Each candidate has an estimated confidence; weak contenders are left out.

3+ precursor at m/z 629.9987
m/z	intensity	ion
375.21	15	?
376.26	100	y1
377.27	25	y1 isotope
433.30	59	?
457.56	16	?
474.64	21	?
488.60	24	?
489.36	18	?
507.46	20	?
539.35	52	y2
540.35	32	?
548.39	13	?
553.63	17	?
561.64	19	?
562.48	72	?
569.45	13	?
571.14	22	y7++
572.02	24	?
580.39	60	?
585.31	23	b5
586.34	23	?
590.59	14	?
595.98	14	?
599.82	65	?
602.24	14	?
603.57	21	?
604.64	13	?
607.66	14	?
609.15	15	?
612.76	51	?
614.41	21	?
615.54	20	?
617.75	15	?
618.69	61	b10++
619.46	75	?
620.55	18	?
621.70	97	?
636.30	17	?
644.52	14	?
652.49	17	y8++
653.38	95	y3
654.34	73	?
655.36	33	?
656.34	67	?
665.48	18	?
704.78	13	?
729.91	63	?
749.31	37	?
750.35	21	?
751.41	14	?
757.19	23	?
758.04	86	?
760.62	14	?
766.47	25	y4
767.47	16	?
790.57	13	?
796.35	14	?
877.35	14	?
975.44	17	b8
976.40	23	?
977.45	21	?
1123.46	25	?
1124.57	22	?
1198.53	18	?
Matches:
1. NDQNLYQVFINYK(tmt) 99%
Elemental formula: C84[13C]4H131N20[15N]O25 | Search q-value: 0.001 | Organism: Homo sapiens | Observed mass: 1886.974 Da | Stretches of unproven order: N1-L5, Q7-V8

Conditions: Derived from Homo sapiens. Digestion enzyme: trypsin. Fragmentation: CID; instrument: Orbitrap Fusion Lumos. Fragment masses are of low resolution, good to about 0.5 m/z.